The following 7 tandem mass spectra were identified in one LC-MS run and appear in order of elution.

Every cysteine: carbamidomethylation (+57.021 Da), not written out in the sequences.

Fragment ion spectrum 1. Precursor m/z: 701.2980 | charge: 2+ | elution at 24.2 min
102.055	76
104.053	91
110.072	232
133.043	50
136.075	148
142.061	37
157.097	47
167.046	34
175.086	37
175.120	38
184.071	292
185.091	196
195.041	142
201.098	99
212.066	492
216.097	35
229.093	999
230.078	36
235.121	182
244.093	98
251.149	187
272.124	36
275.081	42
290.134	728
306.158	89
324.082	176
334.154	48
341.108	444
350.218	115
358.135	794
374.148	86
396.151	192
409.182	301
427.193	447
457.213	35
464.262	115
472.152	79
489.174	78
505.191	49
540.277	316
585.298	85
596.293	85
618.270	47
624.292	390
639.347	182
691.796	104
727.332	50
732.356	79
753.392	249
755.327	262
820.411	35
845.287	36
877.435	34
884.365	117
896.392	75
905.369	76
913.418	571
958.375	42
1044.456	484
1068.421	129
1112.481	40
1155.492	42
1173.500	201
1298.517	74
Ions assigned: b2 (229.093) | b3 (358.135) | y3 (290.134) | y8 (913.418) | b2-NH3 (212.066) | y9 (1044.456) | y4 (427.193) | b3-NH3 (341.108) | y5 (540.277) | y4-H2O (409.182) | y7 (753.392) | imm. H (110.072) | y10 (1173.500) | internal-PS (185.091) | internal-LH (251.149) | internal-HP (235.121) | y6 (639.347) | internal-VLH (350.218) | internal-NVLH (464.262) | a2 (201.098) | internal-NE (244.093) | imm. M (104.053) | internal-CNV (374.148) | b4-NH3 (472.152) | b4 (489.174) | imm. E (102.055) | y8-NH3 (896.392) | imm. C(cam) (133.043) | internal-MCNV (505.191) | internal-PS-CO (157.097) | b8-NH3 (958.375) | y10-H2O (1155.492) | internal-CN (275.081) | b7-NH3 (845.287) | y3-H2O (272.124) | internal-NE-CO (216.097) | y8^2+ (457.213)
Possible identities:
* NNEMCNVLHPSS (0.99)
Modifications: only the fixed ones
Mass error: +0.1 ppm
Bond coverage: 8 of 11
Order not shown by the fragments: P10-S12

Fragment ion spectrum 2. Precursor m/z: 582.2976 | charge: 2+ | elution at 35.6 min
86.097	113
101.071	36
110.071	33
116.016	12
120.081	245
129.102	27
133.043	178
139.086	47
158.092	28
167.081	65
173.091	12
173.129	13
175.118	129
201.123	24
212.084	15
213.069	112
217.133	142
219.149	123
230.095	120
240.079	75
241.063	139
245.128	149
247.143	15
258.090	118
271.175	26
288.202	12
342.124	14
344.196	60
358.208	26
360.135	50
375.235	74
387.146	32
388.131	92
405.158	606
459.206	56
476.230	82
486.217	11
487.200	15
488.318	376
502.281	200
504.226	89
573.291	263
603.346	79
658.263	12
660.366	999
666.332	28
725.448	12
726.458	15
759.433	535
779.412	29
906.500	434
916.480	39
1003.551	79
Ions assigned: y6 (660.366) | b3 (405.158) | y7 (759.433) | y8 (906.500) | y4 (488.318) | p-H2O^2+ (573.291) | imm. F (120.081) | y9^2+ (502.281) | a1 (133.043) | internal-PF (245.128) | internal-PF-CO (217.133) | y1 (175.118) | internal-FV-CO (219.149) | a2 (230.095) | b2 (258.090) | imm. L/I (86.097) | b4 (504.226) | a4 (476.230) | y9 (1003.551) | y5 (603.346) | b2-H2O (240.079) | y3 (375.235) | internal-PFV (344.196) | b3-H2O (387.146) | y1-NH3 (158.092) | y2-NH3 (271.175) | y3-NH3 (358.208) | internal-IS (201.123) | internal-FV (247.143) | internal-IS-CO (173.129) | y2 (288.202) | b6-H2O (658.263) | b4-H2O (486.217)
Possible identities:
* CPFVGDISIR (0.99)
Modifications: only the fixed ones
Mass error: +0.1 ppm
Bond coverage: 9 of 9
Order not shown by the fragments: none

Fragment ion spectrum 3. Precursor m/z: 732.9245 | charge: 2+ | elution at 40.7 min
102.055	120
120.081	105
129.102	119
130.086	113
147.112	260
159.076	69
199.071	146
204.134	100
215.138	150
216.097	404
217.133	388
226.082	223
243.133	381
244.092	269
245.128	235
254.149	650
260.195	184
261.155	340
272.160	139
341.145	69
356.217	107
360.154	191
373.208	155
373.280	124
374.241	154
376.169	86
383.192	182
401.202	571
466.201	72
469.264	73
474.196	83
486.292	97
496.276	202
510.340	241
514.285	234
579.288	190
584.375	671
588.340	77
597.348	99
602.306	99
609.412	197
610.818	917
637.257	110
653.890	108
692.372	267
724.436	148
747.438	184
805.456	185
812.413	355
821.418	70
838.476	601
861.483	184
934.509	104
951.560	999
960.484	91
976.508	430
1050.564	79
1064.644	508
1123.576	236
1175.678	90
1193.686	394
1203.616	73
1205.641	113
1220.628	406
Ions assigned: y8 (951.560) | b3-H2O (254.149) | y7 (838.476) | b4 (401.202) | y9 (1064.644) | y10 (1193.686) | internal-IE (243.133) | y1 (147.112) | y4 (510.340) | b5 (514.285) | b5-H2O (496.276) | y5 (609.412) | y2 (260.195) | b4-H2O (383.192) | a4 (373.208) | internal-TI (215.138) | y6 (724.436) | b3 (272.160) | y3 (373.280) | imm. E (102.055) | y1-H2O (129.102) | b11 (1205.641) | y1-NH3 (130.086) | y11^2+ (653.890) | internal-IEI (356.217) | y10^2+ (597.348) | a5 (486.292) | y10-H2O (1175.678) | y10-H2O^2+ (588.340) | internal-NDVH (466.201) | b2 (159.076)
Possible identities:
* GTIEIINDVHILK (0.99)
Modifications: none
Mass error: -0.2 ppm
Bond coverage: 11 of 12
Order not shown by the fragments: G1-T2
Apparently also in the isolation window: NEPFDNYPLLGGK (2+, m/z 732.36): y2 (204.134) | b2 (244.092) | y3 (261.155) | b3 (341.145) | y4 (374.241) | y6 (584.375) | y7 (747.438) | y8 (861.483) | y9 (976.508) | y10 (1123.576) | y11 (1220.628)

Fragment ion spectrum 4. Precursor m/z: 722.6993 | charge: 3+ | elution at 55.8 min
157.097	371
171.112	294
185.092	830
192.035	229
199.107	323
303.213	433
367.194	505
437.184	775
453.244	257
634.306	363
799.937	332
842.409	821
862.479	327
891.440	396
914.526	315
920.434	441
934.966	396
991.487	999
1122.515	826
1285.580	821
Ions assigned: y9 (991.487) | b2 (185.092) | y10 (1122.515) | y11 (1285.580) | b4-H2O (367.194) | y8 (920.434) | y2 (303.213) | y17^2+ (891.440) | y18^2+ (934.966) | a2 (157.097) | y5 (634.306) | internal-VA (171.112)
Possible identities:
* SPISVAAAAIYMASQASEDKR (0.90)
Modifications: none
Mass error: -1.2 ppm
Bond coverage: 9 of 20
Order not shown by the fragments: S1-P2, V5-I10, S14-A16, S17-D19, K20-R21

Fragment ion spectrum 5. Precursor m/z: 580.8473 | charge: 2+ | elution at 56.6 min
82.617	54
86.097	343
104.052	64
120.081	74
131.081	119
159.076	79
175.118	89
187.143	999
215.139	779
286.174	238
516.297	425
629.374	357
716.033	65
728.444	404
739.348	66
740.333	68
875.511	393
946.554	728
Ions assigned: a2 (187.143) | b2 (215.139) | y8 (946.554) | y4 (516.297) | y6 (728.444) | y7 (875.511) | y5 (629.374) | imm. L/I (86.097) | b3 (286.174) | y1 (175.118) | imm. F (120.081) | imm. M (104.052)
Possible identities:
* TLAFVLPMLR (0.99)
Modifications: none
Mass error: +1.1 ppm
Bond coverage: 6 of 9
Order not shown by the fragments: T1-L2, P7-L9

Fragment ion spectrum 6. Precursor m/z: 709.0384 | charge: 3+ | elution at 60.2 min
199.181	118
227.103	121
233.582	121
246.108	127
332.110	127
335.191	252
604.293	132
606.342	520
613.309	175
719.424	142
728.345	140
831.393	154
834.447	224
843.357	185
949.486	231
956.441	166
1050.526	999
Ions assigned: y10 (1050.526) | y6 (606.342) | y3 (335.191) | y9 (949.486) | y8 (834.447) | b8-H2O (831.393) | y7 (719.424) | b3 (246.108)
Possible identities:
* SGTIFDDILITDDLSLASTK (0.90)
Modifications: none
Mass error: +4.5 ppm
Bond coverage: 7 of 19
Order not shown by the fragments: S1-T3, I4-I10, S15-A17, S18-K20

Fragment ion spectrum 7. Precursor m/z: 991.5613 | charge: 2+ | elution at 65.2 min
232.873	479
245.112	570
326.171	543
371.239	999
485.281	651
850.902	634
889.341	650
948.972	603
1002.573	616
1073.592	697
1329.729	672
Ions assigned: y3 (371.239) | y9 (1073.592) | y11 (1329.729) | y4 (485.281) | y8 (1002.573) | internal-PDL (326.171)
Possible identities:
* LTPDLIQQALQYINPVR (0.90)
Modifications: none
Mass error: +4.2 ppm
Bond coverage: 5 of 16
Order not shown by the fragments: L1-I6, L10-I13, P15-R17

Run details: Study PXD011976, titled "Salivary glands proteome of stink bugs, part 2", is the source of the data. The sample was obtained from Nezara viridula. The sample: material: salivary glands; sex and stage: mature female; extract: soluble protein extract, trypsin digest. The digestion used trypsin. MS instrument: Q Exactive Plus.